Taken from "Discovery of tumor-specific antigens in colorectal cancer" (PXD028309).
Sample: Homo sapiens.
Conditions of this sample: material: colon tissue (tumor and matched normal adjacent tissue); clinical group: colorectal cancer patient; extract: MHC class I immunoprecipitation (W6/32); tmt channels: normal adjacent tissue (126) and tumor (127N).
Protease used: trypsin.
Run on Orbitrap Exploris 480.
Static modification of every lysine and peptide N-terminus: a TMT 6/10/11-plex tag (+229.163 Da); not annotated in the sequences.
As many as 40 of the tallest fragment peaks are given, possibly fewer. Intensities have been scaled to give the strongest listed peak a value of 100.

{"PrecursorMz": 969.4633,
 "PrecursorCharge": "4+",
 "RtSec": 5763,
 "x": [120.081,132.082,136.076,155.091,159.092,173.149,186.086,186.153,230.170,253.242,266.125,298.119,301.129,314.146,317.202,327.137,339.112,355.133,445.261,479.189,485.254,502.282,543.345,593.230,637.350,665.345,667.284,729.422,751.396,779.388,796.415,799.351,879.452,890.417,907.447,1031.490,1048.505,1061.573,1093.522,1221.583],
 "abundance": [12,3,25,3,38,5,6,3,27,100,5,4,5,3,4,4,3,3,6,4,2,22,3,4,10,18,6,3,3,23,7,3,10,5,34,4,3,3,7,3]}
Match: SQGYNQWQQGQFWGQKPWSQHYHQGYY [fairly high, 90%]
Modifications: only the fixed ones; Elemental formula: C175[13C]8H242N46[15N]2O47; Matched intensity: 65%; Bonds covered: 9 of 26; Source protein: Heterogeneous nuclear ribonucleoprotein U (HNRNPU, Q00839); Protein positions: 799-825; Precursor neutral mass: 3873.824 Da; Order not fixed by the main ion series: Q9-Y22, H23-Y27
Labelled peaks:
* 667.284 = y5
* 317.202 = b1
* 445.261 = b2
* 502.282 = b3
* 665.345 = b4
* 779.388 = b5
* 907.447 = b6
* 1093.522 = b7
* 1221.583 = b8
* 485.254 = b3-NH3
* 890.417 = b6-NH3
* 637.350 = a4
* 751.396 = a5
* 879.452 = a6
* 186.086 = QG internal
* 266.125 = QH internal
* 301.129 = HY internal
* 314.146 = QQG internal
* 543.345 = GQK internal
* 729.422 = WGQK internal
* 799.351 = PWSQHY internal
* 120.081 = F immonium
* 136.076 = Y immonium
* 159.092 = W immonium
* 230.170 = whole tag